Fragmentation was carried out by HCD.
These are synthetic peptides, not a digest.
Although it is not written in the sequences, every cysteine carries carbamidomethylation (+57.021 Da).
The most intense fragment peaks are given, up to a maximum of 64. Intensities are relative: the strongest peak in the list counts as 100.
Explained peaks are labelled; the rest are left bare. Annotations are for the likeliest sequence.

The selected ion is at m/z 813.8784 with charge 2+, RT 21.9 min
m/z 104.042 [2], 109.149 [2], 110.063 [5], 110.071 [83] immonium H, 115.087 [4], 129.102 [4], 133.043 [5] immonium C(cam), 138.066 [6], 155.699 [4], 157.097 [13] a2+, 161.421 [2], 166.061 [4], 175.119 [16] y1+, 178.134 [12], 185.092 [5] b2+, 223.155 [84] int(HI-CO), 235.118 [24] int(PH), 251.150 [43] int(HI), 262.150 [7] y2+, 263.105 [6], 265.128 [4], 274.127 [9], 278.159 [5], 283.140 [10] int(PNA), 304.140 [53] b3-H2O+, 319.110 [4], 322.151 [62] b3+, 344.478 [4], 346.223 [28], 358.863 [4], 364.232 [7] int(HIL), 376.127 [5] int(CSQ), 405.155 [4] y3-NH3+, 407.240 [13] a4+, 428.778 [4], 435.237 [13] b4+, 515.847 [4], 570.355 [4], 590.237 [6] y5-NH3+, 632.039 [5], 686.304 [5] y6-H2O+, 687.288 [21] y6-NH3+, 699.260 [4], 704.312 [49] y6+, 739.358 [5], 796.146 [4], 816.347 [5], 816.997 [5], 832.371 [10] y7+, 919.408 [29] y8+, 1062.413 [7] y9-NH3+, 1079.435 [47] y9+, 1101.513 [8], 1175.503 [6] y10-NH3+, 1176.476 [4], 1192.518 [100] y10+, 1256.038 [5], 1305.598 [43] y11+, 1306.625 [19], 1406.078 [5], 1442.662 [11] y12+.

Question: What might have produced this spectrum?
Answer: SPHILCSQPNACSR - 99%

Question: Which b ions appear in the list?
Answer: b2, b3 and b4.

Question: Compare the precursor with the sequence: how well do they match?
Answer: Expected m/z 813.8774; deviation +1.2 ppm.

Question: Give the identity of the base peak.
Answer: m/z 1192.518, ion y10+, the last 10 residues (LCSQPNACSR), charge 1+.